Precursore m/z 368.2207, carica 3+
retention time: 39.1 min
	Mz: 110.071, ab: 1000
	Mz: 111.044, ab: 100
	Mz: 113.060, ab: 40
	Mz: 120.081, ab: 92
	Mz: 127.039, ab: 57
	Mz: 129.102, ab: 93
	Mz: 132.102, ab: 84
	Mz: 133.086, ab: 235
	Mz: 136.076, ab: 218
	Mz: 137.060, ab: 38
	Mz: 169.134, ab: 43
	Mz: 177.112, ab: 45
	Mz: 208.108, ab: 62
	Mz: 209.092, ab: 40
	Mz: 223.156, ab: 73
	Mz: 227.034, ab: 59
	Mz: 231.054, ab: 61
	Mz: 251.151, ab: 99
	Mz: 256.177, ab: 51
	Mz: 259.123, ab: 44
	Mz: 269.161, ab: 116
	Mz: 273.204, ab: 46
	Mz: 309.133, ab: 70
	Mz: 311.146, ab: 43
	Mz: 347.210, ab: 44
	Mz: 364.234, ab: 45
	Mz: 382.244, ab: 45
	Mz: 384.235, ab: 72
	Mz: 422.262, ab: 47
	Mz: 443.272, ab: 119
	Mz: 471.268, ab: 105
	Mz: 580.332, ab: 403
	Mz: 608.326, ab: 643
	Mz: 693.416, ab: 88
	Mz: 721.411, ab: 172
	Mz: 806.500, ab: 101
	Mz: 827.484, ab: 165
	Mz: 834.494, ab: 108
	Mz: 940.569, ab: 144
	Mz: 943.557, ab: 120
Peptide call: RVQSHILHL (99%)
Formula: C49H83N17O12
Calculated monoisotopic mass: 1101.6407 Da
Precursor mass error: -0.4 ppm
Explained intensity: 64%
Bonds covered: 7 of 8
Organism: Homo sapiens
Observed mass: 1101.640 Da
Ions assigned:
	Mz: 110.071, ab: 1000, annotation: immonium H
	Mz: 111.044, ab: 100, annotation: unassigned
	Mz: 113.060, ab: 40, annotation: unassigned
	Mz: 120.081, ab: 92, annotation: b2-NH3++
	Mz: 127.039, ab: 57, annotation: unassigned
	Mz: 129.102, ab: 93, annotation: unassigned
	Mz: 132.102, ab: 84, annotation: y1
	Mz: 133.086, ab: 235, annotation: unassigned
	Mz: 136.076, ab: 218, annotation: unassigned
	Mz: 137.060, ab: 38, annotation: unassigned
	Mz: 169.134, ab: 43, annotation: unassigned
	Mz: 177.112, ab: 45, annotation: unassigned
	Mz: 208.108, ab: 62, annotation: unassigned
	Mz: 209.092, ab: 40, annotation: unassigned
	Mz: 223.156, ab: 73, annotation: unassigned
	Mz: 227.034, ab: 59, annotation: unassigned
	Mz: 231.054, ab: 61, annotation: unassigned
	Mz: 251.151, ab: 99, annotation: y2-H2O
	Mz: 256.177, ab: 51, annotation: b2
	Mz: 259.123, ab: 44, annotation: unassigned
	Mz: 269.161, ab: 116, annotation: y2
	Mz: 273.204, ab: 46, annotation: unassigned
	Mz: 309.133, ab: 70, annotation: unassigned
	Mz: 311.146, ab: 43, annotation: unassigned
	Mz: 347.210, ab: 44, annotation: unassigned
	Mz: 364.234, ab: 45, annotation: y3-H2O
	Mz: 382.244, ab: 45, annotation: y3
	Mz: 384.235, ab: 72, annotation: b3
	Mz: 422.262, ab: 47, annotation: unassigned
	Mz: 443.272, ab: 119, annotation: a4
	Mz: 471.268, ab: 105, annotation: b4
	Mz: 580.332, ab: 403, annotation: a5
	Mz: 608.326, ab: 643, annotation: b5
	Mz: 693.416, ab: 88, annotation: a6
	Mz: 721.411, ab: 172, annotation: b6
	Mz: 806.500, ab: 101, annotation: a7
	Mz: 827.484, ab: 165, annotation: unassigned
	Mz: 834.494, ab: 108, annotation: b7
	Mz: 940.569, ab: 144, annotation: unassigned
	Mz: 943.557, ab: 120, annotation: unassigned

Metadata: Taxon: Homo sapiens. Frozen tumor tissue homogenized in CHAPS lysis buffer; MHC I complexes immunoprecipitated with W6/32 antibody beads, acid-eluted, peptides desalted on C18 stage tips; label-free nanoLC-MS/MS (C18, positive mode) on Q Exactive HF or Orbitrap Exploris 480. The sample: material: lung tumor tissue; clinical group: non-small cell lung carcinoma; extract: MHC class I immunoprecipitation (W6/32), eluted peptides. There was no protease digestion in this experiment.